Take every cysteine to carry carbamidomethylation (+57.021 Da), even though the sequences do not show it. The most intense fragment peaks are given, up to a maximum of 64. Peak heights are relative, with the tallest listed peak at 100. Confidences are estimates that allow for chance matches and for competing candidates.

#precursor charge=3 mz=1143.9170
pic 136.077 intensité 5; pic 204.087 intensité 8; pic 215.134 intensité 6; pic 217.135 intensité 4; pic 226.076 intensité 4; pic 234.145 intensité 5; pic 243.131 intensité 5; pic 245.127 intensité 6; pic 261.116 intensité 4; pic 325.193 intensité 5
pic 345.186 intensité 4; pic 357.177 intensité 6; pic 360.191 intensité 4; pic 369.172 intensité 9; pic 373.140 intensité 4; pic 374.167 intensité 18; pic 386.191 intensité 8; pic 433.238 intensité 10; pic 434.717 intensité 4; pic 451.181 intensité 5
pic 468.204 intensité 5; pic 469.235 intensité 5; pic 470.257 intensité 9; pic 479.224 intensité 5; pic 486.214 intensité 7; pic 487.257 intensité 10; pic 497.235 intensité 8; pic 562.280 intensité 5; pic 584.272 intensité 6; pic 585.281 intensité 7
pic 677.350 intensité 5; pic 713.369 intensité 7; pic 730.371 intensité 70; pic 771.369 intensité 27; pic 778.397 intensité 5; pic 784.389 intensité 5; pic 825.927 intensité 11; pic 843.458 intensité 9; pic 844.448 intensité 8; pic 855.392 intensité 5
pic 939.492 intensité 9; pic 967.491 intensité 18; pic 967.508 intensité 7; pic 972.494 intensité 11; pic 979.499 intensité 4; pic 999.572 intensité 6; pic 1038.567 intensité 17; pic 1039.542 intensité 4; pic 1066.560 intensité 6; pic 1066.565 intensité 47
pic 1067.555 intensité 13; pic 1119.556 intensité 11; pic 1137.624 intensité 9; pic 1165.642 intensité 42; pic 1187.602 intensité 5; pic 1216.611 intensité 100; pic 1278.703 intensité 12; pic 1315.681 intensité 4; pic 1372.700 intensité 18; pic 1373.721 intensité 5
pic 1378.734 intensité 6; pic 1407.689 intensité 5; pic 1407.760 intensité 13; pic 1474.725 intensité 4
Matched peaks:
234.145 y_2+
433.238 y_4+
562.280 y_5+
730.371 y_7+
843.458 y_8+
972.494 y_9+
1119.556 y_10+
1216.611 y_11+
1315.681 y_12+
1372.700 y_13+
771.369 b_7+
386.191 b_7++
434.717 b_8++
967.491 b_9+
1066.565 b_10+
1165.642 b_11+
1278.703 b_12+
1407.760 b_13+
825.927 b_15++
357.177 y_7-NH3++
939.492 b_17-NH3++
1038.567 a_10+
243.131 int LE
245.127 int PF
369.172 int PAEA
374.167 int PFE
486.214 int LENE
497.235 int PAEAQ
136.077 imm Y
Peptide candidates:
1. SAIRDNNPVVVLENELMYGVPFELPAEAQSK, probability 0.99
Modified residues: none | Bond coverage: 18 of 30 | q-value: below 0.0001 | Protein match: Pyruvate dehydrogenase E1 component subunit beta (PDHB, A0A8D1B2N4) | Protein positions: 190-220 | Species: Sus scrofa

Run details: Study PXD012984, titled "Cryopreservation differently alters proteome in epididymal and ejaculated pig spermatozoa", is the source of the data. Taxon: Sus scrofa domesticus. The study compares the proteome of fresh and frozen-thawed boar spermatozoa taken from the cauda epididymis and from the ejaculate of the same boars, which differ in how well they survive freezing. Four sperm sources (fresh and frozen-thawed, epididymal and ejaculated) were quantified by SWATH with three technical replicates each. Sample conditions: material: spermatozoa. Protease: trypsin. Acquired on TripleTOF 5600.